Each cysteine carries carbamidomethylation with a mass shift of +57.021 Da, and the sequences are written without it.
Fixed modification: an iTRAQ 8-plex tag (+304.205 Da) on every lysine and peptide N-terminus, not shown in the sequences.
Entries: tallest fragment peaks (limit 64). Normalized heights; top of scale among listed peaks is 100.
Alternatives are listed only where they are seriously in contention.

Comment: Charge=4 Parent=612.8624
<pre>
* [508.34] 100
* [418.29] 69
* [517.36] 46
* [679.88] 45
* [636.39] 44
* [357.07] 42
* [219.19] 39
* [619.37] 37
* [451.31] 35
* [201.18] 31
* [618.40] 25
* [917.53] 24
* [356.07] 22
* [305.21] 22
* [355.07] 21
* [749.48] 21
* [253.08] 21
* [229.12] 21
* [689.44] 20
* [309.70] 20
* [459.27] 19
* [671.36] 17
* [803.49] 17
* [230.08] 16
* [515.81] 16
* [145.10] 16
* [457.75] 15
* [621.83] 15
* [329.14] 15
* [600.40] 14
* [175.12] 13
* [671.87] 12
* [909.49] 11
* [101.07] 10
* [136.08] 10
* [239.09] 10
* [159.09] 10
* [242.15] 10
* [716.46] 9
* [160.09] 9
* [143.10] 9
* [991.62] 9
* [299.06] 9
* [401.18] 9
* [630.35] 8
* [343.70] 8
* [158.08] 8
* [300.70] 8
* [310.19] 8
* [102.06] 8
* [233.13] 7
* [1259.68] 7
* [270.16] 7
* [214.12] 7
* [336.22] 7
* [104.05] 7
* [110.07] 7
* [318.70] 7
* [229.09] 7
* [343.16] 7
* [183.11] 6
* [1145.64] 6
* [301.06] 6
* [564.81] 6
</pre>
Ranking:
1. IVTANNLDNVVEIIQGK - 99%
Modified residues: only the fixed ones
Calculated mass: 2447.4209 Da
Precursor error: -0.2 ppm
Bond coverage: 11 of 16
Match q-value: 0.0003
Protein match: type I protein arginine methyltransferase (C7M84_000925, A0A423TV72)
Residues: 100-116
Measured neutral mass: 2447.420 Da
Peak annotations:
mz,ion
451.31,y1
508.34,y2
636.39,y3
318.70,y3(2+)
749.48,y4
418.29,b1
517.36,b2
689.44,b4
803.49,b5
917.53,b6
1145.64,b8
1259.68,b9
619.37,y3-NH3
310.19,y3-NH3(2+)
600.40,b3-H2O
214.12,int(NV)
229.09,int(NN)
229.12,int(LD)
230.08,int(DN)
242.15,int(IQ)
329.14,int(DNV)
343.16,int(NLD)
101.07,imm Q
102.06,imm E
305.21,cleaved tag

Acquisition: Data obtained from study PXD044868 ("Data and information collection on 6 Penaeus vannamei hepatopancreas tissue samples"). The material is from Penaeus vannamei. Protein cleavage by trypsin. The instrument was Q Exactive HF.